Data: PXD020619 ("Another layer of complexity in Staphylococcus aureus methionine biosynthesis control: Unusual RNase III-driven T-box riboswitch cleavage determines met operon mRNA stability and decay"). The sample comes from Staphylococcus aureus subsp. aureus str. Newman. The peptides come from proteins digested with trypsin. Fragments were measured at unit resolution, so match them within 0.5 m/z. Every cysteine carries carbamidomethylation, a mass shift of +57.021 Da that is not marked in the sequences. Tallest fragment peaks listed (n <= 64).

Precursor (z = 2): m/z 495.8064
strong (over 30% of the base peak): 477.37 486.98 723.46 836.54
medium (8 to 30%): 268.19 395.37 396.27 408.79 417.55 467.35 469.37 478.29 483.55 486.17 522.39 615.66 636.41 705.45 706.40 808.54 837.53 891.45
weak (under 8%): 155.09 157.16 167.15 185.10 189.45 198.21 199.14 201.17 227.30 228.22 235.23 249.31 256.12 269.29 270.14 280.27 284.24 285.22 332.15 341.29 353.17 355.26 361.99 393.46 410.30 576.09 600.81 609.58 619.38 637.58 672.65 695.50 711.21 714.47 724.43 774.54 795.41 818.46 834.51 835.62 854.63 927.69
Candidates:
* R(+10)IENLSLK(+8) - fairly high, 95%
Modified residues: a heavy SILAC label on R1 and a heavy SILAC label on K8; Chemical formula: C30[13C]12H77N7[15N]6O13; Theoretical neutral mass: 989.5988 Da; Explained intensity: 46%; Backbone bonds with an ion: 4 of 7; Measured neutral mass: 989.598 Da
Assigned peaks: y(1) = 155.09 | y(2) = 268.19 | y(3) = 355.26 | b(2) = 280.27 | b(5) = 636.41 | b(6) = 723.46 | b(7) = 836.54 | b(5)-NH3 = 619.38 | b(6)-H2O = 705.45 | b(6)-NH3 = 706.40 | b(7)-H2O = 818.46 | a(7) = 808.54 | precursor-H2O(2+) = 486.98 | b(5) M+1 = 637.58 | b(6) M+1 = 724.43 | b(7) M+1 = 837.53